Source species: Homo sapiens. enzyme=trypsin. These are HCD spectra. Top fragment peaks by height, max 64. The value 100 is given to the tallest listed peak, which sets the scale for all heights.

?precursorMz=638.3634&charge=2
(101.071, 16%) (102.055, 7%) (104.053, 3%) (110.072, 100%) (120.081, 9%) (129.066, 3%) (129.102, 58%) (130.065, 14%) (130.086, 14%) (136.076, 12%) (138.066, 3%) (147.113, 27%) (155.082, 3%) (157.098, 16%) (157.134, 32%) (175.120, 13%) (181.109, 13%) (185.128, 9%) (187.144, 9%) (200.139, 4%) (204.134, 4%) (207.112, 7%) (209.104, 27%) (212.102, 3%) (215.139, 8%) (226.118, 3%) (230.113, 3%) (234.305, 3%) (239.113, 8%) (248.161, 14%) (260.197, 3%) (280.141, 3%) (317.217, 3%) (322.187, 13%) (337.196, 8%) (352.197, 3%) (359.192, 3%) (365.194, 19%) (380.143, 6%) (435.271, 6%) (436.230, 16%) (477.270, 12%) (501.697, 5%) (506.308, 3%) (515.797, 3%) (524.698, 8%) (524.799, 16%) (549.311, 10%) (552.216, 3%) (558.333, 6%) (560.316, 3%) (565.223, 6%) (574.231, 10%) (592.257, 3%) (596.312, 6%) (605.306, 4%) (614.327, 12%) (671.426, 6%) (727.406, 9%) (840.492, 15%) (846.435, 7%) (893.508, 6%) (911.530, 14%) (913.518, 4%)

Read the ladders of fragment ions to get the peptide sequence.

The neutral mass of the precursor (m/z 638.3634, 2+) is 1274.712 Da.

y ions, from the C-terminus, starting at water plus a proton (19.018):
y1 147.113: +128.095 = K
y2 248.161: +101.048 = T
y4 477.270: +229.109 = a gap that may be Q + T (this step gives no order)
y5 614.327: +137.057 = H
y6 727.406: +113.079 = L/I
y7 840.492: +113.086 = L/I
y8 911.530: +71.038 = A
Taking the last y ion from MH+ leaves 364.19 = a stretch that the mass alone does not identify

Take a proton (1.007) as the start and read the b series from the N-terminus:
b? 157.098: +156.091 = a gap that may be R, or G + V (this step gives no order)
b? 365.194: +208.096 = a gap that may be A + H (this step gives no order)
b? 436.230: +71.036 = A
b? 549.311: +113.081 = L/I

What the steps support is [156.091 Da][208.096 Da]ALLH[229.109 Da]TK; they leave the rest open. I and L are not distinguished.

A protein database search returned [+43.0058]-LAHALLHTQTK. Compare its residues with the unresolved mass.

156.091: [+43.0058]-L, 156.090 by calculation
208.096: AH, 208.096 by calculation
229.109: TQ, 229.106 by calculation
Peptide mass: 1274.710 Da (calculated).

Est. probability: 0.99
Interpreted peaks: y1 = 147.11 | y2 = 248.16 | y4 = 477.27 | y5 = 614.33 | y6 = 727.41 | y7 = 840.49 | y8 = 911.53 | y9(2+) = 524.80 | y10(2+) = 560.32 | b1 = 157.10 | b3 = 365.19 | b4 = 436.23 | b5 = 549.31 | y1-17 = 130.09 | y3-17 = 359.19 | y5-18 = 596.31 | y8-18 = 893.51 | y9-18(2+) = 515.80 | a1 = 129.10 | a2 = 200.14 | a3 = 337.20 | AL-28 internal = 157.13 | AH-28 internal = 181.11 | AL internal = 185.13 | AH internal = 209.10 | TQ-18 internal = 212.10 | TQ internal = 230.11 | HT internal = 239.11 | AHA internal = 280.14 | HAL internal = 322.19 | LHT internal = 352.20 | HALL internal = 435.27 | imm Q = 101.07 | imm H = 110.07